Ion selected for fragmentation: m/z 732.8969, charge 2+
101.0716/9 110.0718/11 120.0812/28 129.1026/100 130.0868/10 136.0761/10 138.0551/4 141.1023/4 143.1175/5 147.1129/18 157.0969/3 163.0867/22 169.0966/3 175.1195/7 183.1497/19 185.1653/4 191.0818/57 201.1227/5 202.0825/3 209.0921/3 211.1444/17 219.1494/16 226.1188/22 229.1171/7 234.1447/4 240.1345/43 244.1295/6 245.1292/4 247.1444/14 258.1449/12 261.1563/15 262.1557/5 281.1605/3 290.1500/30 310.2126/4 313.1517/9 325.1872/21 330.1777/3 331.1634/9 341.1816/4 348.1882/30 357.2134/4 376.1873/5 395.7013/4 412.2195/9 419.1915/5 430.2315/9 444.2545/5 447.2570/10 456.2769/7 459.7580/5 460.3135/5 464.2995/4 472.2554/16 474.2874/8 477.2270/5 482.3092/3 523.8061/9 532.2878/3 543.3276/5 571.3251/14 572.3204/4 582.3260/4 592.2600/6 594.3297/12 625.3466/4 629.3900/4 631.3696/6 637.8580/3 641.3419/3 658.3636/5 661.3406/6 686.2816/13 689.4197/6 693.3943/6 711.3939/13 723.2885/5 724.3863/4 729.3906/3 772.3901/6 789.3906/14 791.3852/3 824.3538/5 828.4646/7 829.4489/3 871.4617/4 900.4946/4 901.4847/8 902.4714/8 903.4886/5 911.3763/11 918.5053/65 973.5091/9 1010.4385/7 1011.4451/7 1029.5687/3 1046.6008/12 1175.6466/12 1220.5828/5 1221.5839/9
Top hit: [Carbamyl]-FVEKPQVFVSNK - very high
Modifications: carbamylation on the N-terminus | Elemental formula: C68H105N17O19 | Calculated monoisotopic mass: 1463.7773 Da | Precursor mass error: +1.4 ppm | Explained intensity: 54% | Bonds covered: 10 of 11
Peak identities:
y1 147.1129
y2 261.1563
y3 348.1882
y4 447.2570
y5 594.3297
y6 693.3943
y8 918.5053
y8++ 459.7580
y9 1046.6008
y9++ 523.8061
y10 1175.6466
y11++ 637.8580
b1 191.0818
b2 290.1500
b3 419.1915
b7 871.4617
y1-H2O 129.1026
y1-NH3 130.0868
y2-NH3 244.1295
y3-H2O 330.1777
y3-NH3 331.1634
y4-NH3 430.2315
y8-H2O 900.4946
y8-NH3 901.4847
y9-NH3 1029.5687
a1 163.0867
a2 262.1557
p-NH3++ 724.3863
internal PQV 325.1872
internal VEK 357.2134
internal PQVF 472.2554
internal PQVFV 571.3251
imm. Q 101.0716
imm. F 120.0812

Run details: Source organism: Homo sapiens. Digestion enzyme: trypsin. These are HCD spectra.